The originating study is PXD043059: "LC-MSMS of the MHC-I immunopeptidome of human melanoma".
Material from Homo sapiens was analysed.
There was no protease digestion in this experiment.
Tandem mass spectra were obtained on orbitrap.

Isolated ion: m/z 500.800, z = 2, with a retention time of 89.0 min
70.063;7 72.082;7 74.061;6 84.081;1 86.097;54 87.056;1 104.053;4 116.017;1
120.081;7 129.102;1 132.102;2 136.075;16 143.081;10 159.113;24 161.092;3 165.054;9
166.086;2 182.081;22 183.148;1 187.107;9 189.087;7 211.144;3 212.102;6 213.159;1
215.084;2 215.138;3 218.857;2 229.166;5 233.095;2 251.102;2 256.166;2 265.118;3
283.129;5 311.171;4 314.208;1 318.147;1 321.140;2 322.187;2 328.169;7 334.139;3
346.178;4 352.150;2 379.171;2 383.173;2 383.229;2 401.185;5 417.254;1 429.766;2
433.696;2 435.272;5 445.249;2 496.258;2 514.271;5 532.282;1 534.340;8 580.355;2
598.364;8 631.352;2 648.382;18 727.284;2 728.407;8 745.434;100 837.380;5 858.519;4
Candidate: AALPNVIRF, high
Chemical formula: C47H77N13O11
Share of listed intensity explained: 58%
Cleavages seen: 7 of 8
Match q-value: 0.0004
Source protein: Mucolipin-3 (MCOLN3, Q8TDD5)
Organism: Homo sapiens
Labelled peaks: 745.43: y6, 86.10: immonium L/I, 648.38: y5, 143.08: b2, 534.34: y4, 728.41: y6-NH3, 120.08: immonium F, 70.06: immonium P, 72.08: immonium V, 212.10: int PN, 435.27: y3, 858.52: y7, 311.17: int PNV, 211.14: int LP, 580.36: int PNVIR, 256.17: b3, 166.09: y1, 322.19: y2, 429.77: y7++, 631.35: y5-NH3, 183.15: int LP-CO, 87.06: immonium N, 213.16: int VI